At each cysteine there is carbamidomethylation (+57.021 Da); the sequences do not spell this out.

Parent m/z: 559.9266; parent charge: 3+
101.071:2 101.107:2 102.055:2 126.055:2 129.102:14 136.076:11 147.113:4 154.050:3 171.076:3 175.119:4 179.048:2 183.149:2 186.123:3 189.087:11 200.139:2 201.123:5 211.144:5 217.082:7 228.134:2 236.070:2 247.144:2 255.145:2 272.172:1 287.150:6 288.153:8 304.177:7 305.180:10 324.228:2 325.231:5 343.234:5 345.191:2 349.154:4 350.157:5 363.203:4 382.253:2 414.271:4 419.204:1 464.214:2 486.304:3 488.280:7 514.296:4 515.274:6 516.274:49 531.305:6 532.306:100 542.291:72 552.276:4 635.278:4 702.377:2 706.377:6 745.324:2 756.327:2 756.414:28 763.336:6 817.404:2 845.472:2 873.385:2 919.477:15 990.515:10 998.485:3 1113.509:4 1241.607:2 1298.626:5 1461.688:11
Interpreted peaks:
  101.107 imm K
  102.055 imm E
  129.102 y1-H2O+
  136.076 imm Y
  147.113 y1+
  189.087 a2+
  217.082 b2+
  343.234 y3+
  414.271 y4+
  706.377 y6+
  817.404 y7-H2O+
  998.485 y8+
  1113.509 y9+
  1241.607 y10+
  1298.626 y11+
  1461.688 y12+
Candidate: SEYGKDYEYEAPVK
Chance of being right: 90%
Molecular formula: C76H108N16O27; Calculated monoisotopic mass: 1676.7570 Da; Precursor mass error: +0.6 ppm; Explained intensity: 18%

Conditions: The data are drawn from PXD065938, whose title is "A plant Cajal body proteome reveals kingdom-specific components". The sample was taken from Nicotiana benthamiana. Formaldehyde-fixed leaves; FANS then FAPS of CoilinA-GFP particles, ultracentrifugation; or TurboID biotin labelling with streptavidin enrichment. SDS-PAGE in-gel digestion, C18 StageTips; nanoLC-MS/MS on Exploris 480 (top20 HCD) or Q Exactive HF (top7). The sample: material: leaf nuclear fractions and isolated Cajal bodies; extract: fluorescence-activated sorted nuclei and particles, crosslink reversed; method: label-free, Orbitrap Exploris 480, top20 HCD; pooled peak list. Digestion: trypsin. Note that fragments of known charge are reported as if singly charged.